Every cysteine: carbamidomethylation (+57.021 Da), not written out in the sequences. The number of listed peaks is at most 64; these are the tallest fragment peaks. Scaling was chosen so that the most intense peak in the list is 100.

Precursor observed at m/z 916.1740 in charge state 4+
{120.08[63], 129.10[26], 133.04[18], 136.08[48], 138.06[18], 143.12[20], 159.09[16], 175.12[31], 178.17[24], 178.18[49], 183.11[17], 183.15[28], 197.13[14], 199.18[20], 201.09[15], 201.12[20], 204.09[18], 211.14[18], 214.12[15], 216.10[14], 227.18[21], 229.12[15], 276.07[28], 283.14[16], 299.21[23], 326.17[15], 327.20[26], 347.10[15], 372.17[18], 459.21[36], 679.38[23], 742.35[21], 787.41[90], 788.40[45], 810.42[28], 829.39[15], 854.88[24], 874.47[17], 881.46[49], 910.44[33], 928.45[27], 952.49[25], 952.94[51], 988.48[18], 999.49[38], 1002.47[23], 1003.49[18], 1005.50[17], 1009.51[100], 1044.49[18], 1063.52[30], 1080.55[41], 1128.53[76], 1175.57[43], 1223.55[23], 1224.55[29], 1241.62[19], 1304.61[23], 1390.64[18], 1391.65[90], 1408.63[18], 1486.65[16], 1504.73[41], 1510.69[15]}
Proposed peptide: DEDKESTFGYVHGVSGPVVTACDMAGAAMYELVR
Reliability: 0.90
Mods: only the fixed ones; Bonds covered: 11 of 33
Peak identities:
mz,ion
175.12,y1
679.38,y5
810.42,y6
881.46,y7
952.49,y8
1009.51,y9
1080.55,y10
1486.65,y13
854.88,b16 2+
952.94,b18 2+
1002.47,b19 2+
1063.52,y10-NH3
1044.49,b20-NH3 2+
347.10,ACD internal
120.08,immonium F
133.04,immonium C(cam)
136.08,immonium Y

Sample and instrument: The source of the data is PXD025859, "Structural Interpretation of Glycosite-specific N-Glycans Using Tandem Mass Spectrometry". Recorded for this sample: organism: Mus musculus; material: brain; treatment: sialidase. The digest was prepared with trypsin. Spectra were acquired by HCD fragmentation; the instrument was Orbitrap Fusion Lumos.